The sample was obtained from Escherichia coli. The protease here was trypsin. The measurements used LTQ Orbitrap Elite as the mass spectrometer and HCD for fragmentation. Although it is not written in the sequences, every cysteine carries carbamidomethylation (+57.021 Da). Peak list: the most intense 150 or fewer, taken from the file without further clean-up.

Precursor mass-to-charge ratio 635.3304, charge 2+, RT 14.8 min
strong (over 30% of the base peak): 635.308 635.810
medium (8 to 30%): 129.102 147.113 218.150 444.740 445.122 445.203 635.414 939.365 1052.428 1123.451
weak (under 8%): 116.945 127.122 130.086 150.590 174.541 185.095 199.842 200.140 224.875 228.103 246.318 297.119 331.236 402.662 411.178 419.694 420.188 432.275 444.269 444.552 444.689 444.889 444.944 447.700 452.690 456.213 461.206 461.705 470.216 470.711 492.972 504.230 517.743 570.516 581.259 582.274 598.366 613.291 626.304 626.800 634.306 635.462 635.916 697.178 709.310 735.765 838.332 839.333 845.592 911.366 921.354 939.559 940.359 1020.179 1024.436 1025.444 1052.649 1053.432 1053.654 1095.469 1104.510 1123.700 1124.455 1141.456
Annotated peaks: 147.11 [y1]; 218.15 [y2]; 129.10 [y1-H2O]; 419.69 [b7²⁺]; 130.09 [y1-NH3]; 331.24 [y3]; 470.22 [b8²⁺]; 461.21 [b8-H2O²⁺]; 432.28 [y4]; 461.71 [b8-H2O²⁺ isotope]; 420.19 [b7²⁺ isotope]; 200.14 [y2-H2O]; 470.71 [b8²⁺ isotope]; 411.18 [b7-NH3²⁺]; 297.12 [b3]
Top hit: (-17.03)-QANRQQETLAK
Assignment confidence: confident
Modifications: cyclisation to pyroglutamate on the N-terminus
Calculated mass: 1268.6473 Da
Precursor mass error: -0.8 ppm
Bond coverage: 5 of 10
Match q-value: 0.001
Protein: Protein HemX (hemX, P09127)
Position in protein: 103-113
Taxon: Escherichia coli
Neutral mass: 1268.646 Da